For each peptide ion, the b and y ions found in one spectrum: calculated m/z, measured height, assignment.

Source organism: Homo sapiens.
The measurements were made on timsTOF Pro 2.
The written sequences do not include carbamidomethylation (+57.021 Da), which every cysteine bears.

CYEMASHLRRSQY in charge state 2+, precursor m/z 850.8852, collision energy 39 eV
moz = 453.14, abundance = 10000, assignment = b3; moz = 553.27, abundance = 9419, assignment = y4;
moz = 655.22, abundance = 3689, assignment = b5; moz = 879.31, abundance = 2136, assignment = b7;
moz = 1148.50, abundance = 7959, assignment = b9

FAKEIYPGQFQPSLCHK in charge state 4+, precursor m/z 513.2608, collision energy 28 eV
moz = 444.20, abundance = 8931, assignment = y3; moz = 476.25, abundance = 5728, assignment = b4;
moz = 557.29, abundance = 7183, assignment = y4; moz = 589.33, abundance = 5825, assignment = b5;
moz = 644.32, abundance = 5630, assignment = y5; moz = 649.82, abundance = 10000, assignment = y11^2;
moz = 741.37, abundance = 9805, assignment = y6; moz = 752.40, abundance = 6504, assignment = b6;
moz = 869.43, abundance = 4077, assignment = y7; moz = 1016.50, abundance = 5435, assignment = y8;
moz = 1034.53, abundance = 5923, assignment = b9; moz = 1144.56, abundance = 6992, assignment = y9;
moz = 1201.58, abundance = 4661, assignment = y10

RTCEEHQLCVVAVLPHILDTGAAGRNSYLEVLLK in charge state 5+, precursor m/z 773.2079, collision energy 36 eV
moz = 260.20, abundance = 2639, assignment = y2; moz = 274.12, abundance = 3528, assignment = b4^2;
moz = 373.28, abundance = 2822, assignment = y3; moz = 407.17, abundance = 2332, assignment = b6^2;
moz = 418.19, abundance = 2729, assignment = b3; moz = 471.20, abundance = 10000, assignment = b7^2;
moz = 472.35, abundance = 2423, assignment = y4; moz = 527.74, abundance = 3005, assignment = b8^2;
moz = 547.23, abundance = 2791, assignment = b4; moz = 601.39, abundance = 2944, assignment = y5;
moz = 607.76, abundance = 6260, assignment = b9^2; moz = 657.29, abundance = 3958, assignment = b10^2;
moz = 676.27, abundance = 1472, assignment = b5; moz = 681.89, abundance = 5093, assignment = y12^2;
moz = 706.82, abundance = 2761, assignment = b11^2; moz = 714.48, abundance = 3220, assignment = y6;
moz = 717.41, abundance = 4509, assignment = y13^2; moz = 742.34, abundance = 6533, assignment = b12^2;
moz = 745.92, abundance = 3406, assignment = y14^2; moz = 791.88, abundance = 5615, assignment = b13^2;
moz = 796.44, abundance = 4263, assignment = y15^2; moz = 813.33, abundance = 5615, assignment = b6;
moz = 848.42, abundance = 5122, assignment = b14^2; moz = 853.96, abundance = 2423, assignment = y16^2;
moz = 896.95, abundance = 5459, assignment = b15^2; moz = 910.50, abundance = 5767, assignment = y17^2;
moz = 941.39, abundance = 2301, assignment = b7; moz = 964.57, abundance = 1350, assignment = y8;
moz = 965.47, abundance = 3557, assignment = b16^2; moz = 967.04, abundance = 4387, assignment = y18^2;
moz = 1035.57, abundance = 2944, assignment = y19^2; moz = 1054.47, abundance = 2791, assignment = b8;
moz = 1084.10, abundance = 8281, assignment = y20^2; moz = 1136.07, abundance = 3743, assignment = b19^2;
moz = 1140.64, abundance = 2915, assignment = y21^2; moz = 1190.17, abundance = 1932, assignment = y22^2;
moz = 1214.50, abundance = 1411, assignment = b9; moz = 1215.11, abundance = 2639, assignment = b21^2;
moz = 1225.69, abundance = 2178, assignment = y23^2; moz = 1275.23, abundance = 2639, assignment = y24^2;
moz = 1324.76, abundance = 2515, assignment = y25^2; moz = 1695.84, abundance = 889, assignment = b30^2

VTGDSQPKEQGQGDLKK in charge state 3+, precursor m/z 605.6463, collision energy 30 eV
moz = 201.12, abundance = 4600, assignment = b2; moz = 344.70, abundance = 6602, assignment = y6^2;
moz = 373.17, abundance = 7666, assignment = b4; moz = 388.29, abundance = 9136, assignment = y3;
moz = 501.76, abundance = 9468, assignment = y9^2; moz = 560.34, abundance = 3132, assignment = y5;
moz = 588.26, abundance = 6533, assignment = b6; moz = 614.34, abundance = 8735, assignment = y11^2;
moz = 678.37, abundance = 7998, assignment = y12^2; moz = 688.40, abundance = 4666, assignment = y6;
moz = 721.88, abundance = 800, assignment = y13^2; moz = 745.42, abundance = 3467, assignment = y7;
moz = 779.40, abundance = 8867, assignment = y14^2; moz = 807.91, abundance = 7734, assignment = y15^2;
moz = 858.43, abundance = 10000, assignment = y16^2; moz = 1070.51, abundance = 2734, assignment = b10;
moz = 1130.62, abundance = 3533, assignment = y10; moz = 1227.67, abundance = 6533, assignment = y11

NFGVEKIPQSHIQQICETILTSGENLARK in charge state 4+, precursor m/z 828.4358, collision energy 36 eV
moz = 262.12, abundance = 4546, assignment = b2; moz = 319.14, abundance = 6162, assignment = b3;
moz = 374.25, abundance = 3535, assignment = y3; moz = 394.22, abundance = 7119, assignment = y7^2;
moz = 437.74, abundance = 3181, assignment = y8^2; moz = 488.26, abundance = 7271, assignment = y9^2;
moz = 547.25, abundance = 4292, assignment = b5; moz = 619.32, abundance = 5708, assignment = b11^2;
moz = 651.87, abundance = 6162, assignment = y12^2; moz = 675.35, abundance = 3838, assignment = b6;
moz = 675.86, abundance = 6665, assignment = b12^2; moz = 716.39, abundance = 3435, assignment = y13^2;
moz = 730.42, abundance = 3940, assignment = y6; moz = 739.89, abundance = 5454, assignment = b13^2;
moz = 787.44, abundance = 2323, assignment = y7; moz = 788.43, abundance = 3030, assignment = b7;
moz = 803.92, abundance = 6719, assignment = b14^2; moz = 852.95, abundance = 3738, assignment = y15^2;
moz = 860.46, abundance = 5000, assignment = b15^2; moz = 874.47, abundance = 2727, assignment = y8;
moz = 916.98, abundance = 4597, assignment = y16^2; moz = 975.52, abundance = 10000, assignment = y9;
moz = 981.01, abundance = 3132, assignment = y17^2; moz = 1037.55, abundance = 4597, assignment = y18^2;
moz = 1055.52, abundance = 3030, assignment = b18^2; moz = 1088.61, abundance = 2323, assignment = y10;
moz = 1112.06, abundance = 6768, assignment = b19^2; moz = 1201.69, abundance = 2627, assignment = y11;
moz = 1237.63, abundance = 2676, assignment = b11; moz = 1262.15, abundance = 6162, assignment = y22^2;
moz = 1262.65, abundance = 6113, assignment = b22^2; moz = 1350.72, abundance = 1718, assignment = b12

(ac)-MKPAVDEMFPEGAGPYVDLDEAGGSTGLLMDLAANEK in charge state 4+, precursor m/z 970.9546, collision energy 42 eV
moz = 231.12, abundance = 6377, assignment = y4^2; moz = 390.20, abundance = 9844, assignment = y3;
moz = 446.22, abundance = 7637, assignment = y8^2; moz = 461.24, abundance = 8818, assignment = y4;
moz = 532.27, abundance = 2047, assignment = y5; moz = 546.25, abundance = 7954, assignment = b9^2;
moz = 569.31, abundance = 6299, assignment = b5; moz = 645.36, abundance = 7007, assignment = y6;
moz = 723.33, abundance = 709, assignment = b13^2; moz = 738.87, abundance = 10000, assignment = y15^2;
moz = 760.38, abundance = 6221, assignment = y7; moz = 774.39, abundance = 5513, assignment = y16^2;
moz = 813.38, abundance = 7246, assignment = b7; moz = 838.91, abundance = 6533, assignment = y17^2;
moz = 891.42, abundance = 1732, assignment = y8; moz = 944.42, abundance = 3779, assignment = b8;
moz = 1004.51, abundance = 2047, assignment = y9; moz = 1060.01, abundance = 2598, assignment = y21^2;
moz = 1091.49, abundance = 8740, assignment = b9; moz = 1117.59, abundance = 6221, assignment = y10;
moz = 1167.52, abundance = 8662, assignment = b21^2; moz = 1174.61, abundance = 6616, assignment = y11;
moz = 1190.07, abundance = 3857, assignment = y23^2; moz = 1218.58, abundance = 3701, assignment = y24^2;
moz = 1317.59, abundance = 6929, assignment = b11; moz = 1395.66, abundance = 5986, assignment = y28^2;
moz = 1445.64, abundance = 2205, assignment = b13; moz = 1502.67, abundance = 709, assignment = b14